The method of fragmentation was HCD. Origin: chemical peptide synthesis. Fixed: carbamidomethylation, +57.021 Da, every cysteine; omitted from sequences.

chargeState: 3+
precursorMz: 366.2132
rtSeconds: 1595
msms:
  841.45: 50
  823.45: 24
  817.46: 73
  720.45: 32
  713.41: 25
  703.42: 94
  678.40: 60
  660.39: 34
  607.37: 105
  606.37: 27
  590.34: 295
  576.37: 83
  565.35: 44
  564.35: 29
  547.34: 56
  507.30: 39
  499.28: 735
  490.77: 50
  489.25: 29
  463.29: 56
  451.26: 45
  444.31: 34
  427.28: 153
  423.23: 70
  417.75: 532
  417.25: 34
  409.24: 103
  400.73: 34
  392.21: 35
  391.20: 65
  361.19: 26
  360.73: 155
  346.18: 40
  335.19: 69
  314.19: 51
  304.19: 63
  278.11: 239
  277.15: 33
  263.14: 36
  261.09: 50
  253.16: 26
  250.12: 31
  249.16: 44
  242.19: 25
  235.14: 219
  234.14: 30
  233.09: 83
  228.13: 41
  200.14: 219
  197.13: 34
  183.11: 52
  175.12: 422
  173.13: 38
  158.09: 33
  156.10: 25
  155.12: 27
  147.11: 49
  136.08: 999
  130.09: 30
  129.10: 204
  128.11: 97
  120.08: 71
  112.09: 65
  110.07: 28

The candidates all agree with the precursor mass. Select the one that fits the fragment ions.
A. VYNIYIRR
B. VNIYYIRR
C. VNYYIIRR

VYNIYIRR (A).

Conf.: 0.99
Annotated peaks: 136.08: imm(Y), 499.28: y7²⁺, 417.75: y6²⁺, 175.12: y1, 590.34: y4-NH3, 278.11: int YN, 235.14: a2, 200.14: int NI-CO, 360.73: y5²⁺, 427.28: y3-NH3, 607.37: y4, 409.24: y6-NH3²⁺, 703.42: y5-NH3, 817.46: y6-NH3, 391.20: int YNI, 112.09: imm(R-NH3), 304.19: y4²⁺, 314.19: y2-NH3, 490.77: y7-NH3²⁺, 249.16: int IY-CO, 228.13: int NI, 263.14: b2, 444.31: y3, 158.09: y1-NH3, 277.15: int IY, 720.45: y5, 250.12: int YN-CO